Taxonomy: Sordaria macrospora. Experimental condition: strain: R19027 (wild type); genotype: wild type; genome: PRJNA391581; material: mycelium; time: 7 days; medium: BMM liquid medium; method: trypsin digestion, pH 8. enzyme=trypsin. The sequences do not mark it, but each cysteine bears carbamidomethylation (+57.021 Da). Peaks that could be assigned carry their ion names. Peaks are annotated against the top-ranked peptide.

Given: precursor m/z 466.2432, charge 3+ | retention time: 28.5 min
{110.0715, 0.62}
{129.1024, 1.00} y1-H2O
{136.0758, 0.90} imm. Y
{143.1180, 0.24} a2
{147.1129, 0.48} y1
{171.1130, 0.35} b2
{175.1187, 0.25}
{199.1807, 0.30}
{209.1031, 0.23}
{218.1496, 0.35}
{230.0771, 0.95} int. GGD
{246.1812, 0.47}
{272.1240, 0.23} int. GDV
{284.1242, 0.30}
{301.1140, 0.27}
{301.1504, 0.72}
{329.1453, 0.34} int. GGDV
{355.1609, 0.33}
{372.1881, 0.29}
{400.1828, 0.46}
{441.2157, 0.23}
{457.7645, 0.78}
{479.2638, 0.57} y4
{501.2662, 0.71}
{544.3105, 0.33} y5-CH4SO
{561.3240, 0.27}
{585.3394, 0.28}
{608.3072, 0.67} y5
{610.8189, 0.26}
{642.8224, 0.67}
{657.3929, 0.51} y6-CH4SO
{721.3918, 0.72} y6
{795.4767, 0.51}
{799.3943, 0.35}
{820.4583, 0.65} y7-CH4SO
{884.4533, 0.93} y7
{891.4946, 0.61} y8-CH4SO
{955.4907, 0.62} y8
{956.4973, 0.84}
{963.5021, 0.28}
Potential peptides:
  IGGDVAYLEGM(+15.99)KK (0.99)
Modifications: oxidation on M11 | Monoisotopic mass: 1395.7068 Da | Error: +0.7 ppm | Intensity explained: 51% | Cleavages seen: 7 of 12 | Organism: Sordaria macrospora | Precursor neutral mass: 1395.708 Da | Residues whose order the peaks leave open: I1-G2, G3-V5, G10-K12